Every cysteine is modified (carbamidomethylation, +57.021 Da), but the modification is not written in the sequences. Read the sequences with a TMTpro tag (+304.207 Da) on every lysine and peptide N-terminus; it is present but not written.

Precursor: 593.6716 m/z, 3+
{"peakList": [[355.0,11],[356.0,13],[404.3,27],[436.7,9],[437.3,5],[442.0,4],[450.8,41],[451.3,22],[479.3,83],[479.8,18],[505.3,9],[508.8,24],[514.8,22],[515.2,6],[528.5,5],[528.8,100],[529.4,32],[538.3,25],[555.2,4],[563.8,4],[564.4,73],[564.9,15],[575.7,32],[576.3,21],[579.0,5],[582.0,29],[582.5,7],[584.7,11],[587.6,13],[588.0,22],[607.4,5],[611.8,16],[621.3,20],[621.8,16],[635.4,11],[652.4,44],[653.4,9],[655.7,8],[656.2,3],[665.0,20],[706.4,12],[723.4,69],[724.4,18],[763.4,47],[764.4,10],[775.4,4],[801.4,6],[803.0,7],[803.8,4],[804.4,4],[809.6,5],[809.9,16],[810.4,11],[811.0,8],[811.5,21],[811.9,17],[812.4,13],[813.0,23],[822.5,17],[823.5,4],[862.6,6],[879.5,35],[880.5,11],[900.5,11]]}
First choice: TGTAQHGVANSK [firm]
PTMs: only the fixed ones
Calculated mass: 1777.9932 Da
Precursor mass error: -0.1 ppm
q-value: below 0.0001
Protein's organism: Streptomyces formicae
Neutral mass: 1777.993 Da
Annotated peaks:
  450.8 b6++
  451.3 y1
  479.3 b7++
  508.8 y7++
  528.8 b8++
  538.3 y2
  564.4 b3 or b9++
  607.4 a4
  621.3 b10++
  652.4 y3
  653.4 y3 13C
  665.0 b11++
  706.4 y4-NH3
  723.4 y4
  724.4 y4 13C
  763.4 b5
  764.4 b5 13C
  804.4 y5-H2O
  822.5 y5
  823.5 y5 13C
  879.5 y6
  880.5 y6 13C
  900.5 b6

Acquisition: Sample from Streptomyces formicae. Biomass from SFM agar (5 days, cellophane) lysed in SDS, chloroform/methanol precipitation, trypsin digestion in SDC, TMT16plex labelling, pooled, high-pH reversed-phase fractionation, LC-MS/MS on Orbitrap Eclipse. The proteins had been digested by trypsin. The fragmentation method was CID, and the measurements were made on Orbitrap Eclipse. Fragment tolerance: 0.5 m/z.